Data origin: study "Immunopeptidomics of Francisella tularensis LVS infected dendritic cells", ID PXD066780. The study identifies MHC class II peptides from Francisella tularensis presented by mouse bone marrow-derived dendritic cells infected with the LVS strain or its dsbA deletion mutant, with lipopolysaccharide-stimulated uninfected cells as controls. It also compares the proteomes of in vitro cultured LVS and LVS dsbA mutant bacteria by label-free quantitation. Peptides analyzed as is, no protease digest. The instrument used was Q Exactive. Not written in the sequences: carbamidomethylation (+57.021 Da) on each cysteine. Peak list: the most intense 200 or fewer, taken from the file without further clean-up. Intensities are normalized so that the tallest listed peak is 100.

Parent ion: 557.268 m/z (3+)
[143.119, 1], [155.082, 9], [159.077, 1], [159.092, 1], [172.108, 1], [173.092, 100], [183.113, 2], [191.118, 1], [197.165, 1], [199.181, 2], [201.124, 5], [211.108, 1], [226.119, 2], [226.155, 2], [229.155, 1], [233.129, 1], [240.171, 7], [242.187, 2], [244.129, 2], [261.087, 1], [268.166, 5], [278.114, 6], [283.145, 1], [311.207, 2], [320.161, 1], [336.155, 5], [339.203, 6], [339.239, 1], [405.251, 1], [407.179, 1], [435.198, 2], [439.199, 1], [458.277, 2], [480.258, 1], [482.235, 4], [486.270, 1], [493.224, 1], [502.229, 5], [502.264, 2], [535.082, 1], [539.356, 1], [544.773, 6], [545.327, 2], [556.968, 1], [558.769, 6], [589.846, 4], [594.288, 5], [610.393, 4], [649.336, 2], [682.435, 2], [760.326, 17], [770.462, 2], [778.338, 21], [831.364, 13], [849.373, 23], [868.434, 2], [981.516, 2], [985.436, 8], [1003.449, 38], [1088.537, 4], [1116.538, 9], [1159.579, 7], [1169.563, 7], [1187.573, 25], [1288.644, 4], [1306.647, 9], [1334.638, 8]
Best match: EVDRYDAPGIAFYPG
Reliability: very high, 99%
Calculated monoisotopic mass: 1668.7784 Da
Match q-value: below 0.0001
From protein: Proton-activated chloride channel (Pacc1, Q9D771)
Residues: 107-121
Taxon: Mus musculus
Observed mass: 1668.782 Da
Fragment annotation:
| m/z | ion |
|---|---|
| 173.092 | y2 |
| 336.155 | y3 |
| 778.338 | b6 |
| 849.373 | b7 |
| 1003.449 | b9 |
| 502.229 | b9^2 |
| 1116.538 | b10 |
| 1187.573 | b11 |
| 594.288 | b11^2 |
| 1334.638 | b12 |
| 155.082 | y2-H2O |
| 211.108 | b2-H2O |
| 482.235 | b4-H2O |
| 760.326 | b6-H2O |
| 831.364 | b7-H2O |
| 985.436 | b9-H2O |
| 493.224 | b9-H2O^2 |
| 1169.563 | b11-H2O |
| 201.124 | a2 |
| 1088.537 | a10 |
| 1159.579 | a11 |
| 1306.647 | a12 |
| 226.119 | APG internal |
| 268.166 | PGI internal |
| 339.203 | APGI internal |
| 435.198 | DRY internal |
| 486.270 | PGIAF internal |
| 649.336 | PGIAFY internal |